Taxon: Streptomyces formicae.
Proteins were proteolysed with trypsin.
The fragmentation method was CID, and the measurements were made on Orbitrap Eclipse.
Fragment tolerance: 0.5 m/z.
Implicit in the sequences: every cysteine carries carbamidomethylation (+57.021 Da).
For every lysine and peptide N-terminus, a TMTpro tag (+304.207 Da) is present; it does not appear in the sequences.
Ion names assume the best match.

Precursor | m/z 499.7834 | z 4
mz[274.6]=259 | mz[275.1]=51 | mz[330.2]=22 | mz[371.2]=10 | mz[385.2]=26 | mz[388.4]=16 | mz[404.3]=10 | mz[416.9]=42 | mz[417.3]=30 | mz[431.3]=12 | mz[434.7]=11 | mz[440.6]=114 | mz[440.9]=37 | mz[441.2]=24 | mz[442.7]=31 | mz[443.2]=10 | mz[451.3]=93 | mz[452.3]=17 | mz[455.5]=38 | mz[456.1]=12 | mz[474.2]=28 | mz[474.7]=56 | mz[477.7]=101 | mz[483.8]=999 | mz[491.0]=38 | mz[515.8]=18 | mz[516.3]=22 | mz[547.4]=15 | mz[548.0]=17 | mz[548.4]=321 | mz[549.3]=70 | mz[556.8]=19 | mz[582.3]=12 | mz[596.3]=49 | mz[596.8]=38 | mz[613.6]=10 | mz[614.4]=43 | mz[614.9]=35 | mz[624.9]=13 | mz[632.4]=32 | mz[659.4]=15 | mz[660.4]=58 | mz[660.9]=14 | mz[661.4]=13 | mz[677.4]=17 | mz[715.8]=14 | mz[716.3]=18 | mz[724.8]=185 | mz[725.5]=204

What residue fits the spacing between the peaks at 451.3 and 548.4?
Observed difference: 97.1. Matching residue: proline (P). Residue mass: 97.1.

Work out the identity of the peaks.
b11^3	483.8
y2	548.4
y2^2	274.6
b11^2	724.8
b10^3	440.6
b11-18^3	477.7
y1	451.3
y2 M+1	549.3
b8^2	596.3
b3	632.4
y1 M+1	452.3

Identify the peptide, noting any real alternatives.
VIDHDGLHGAEPK (prob. 0.99)

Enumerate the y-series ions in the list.
y1 and y2.

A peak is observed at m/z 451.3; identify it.
The peak at m/z 451.3 belongs to y1, i.e. the last residue (K), charge 1+.

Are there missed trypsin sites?
None were missed.

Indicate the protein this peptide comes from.
DUF1080 domain-containing protein (J4032_30575, A0ABY3WVA6), residues 141 to 153 (shared; other genes: 1).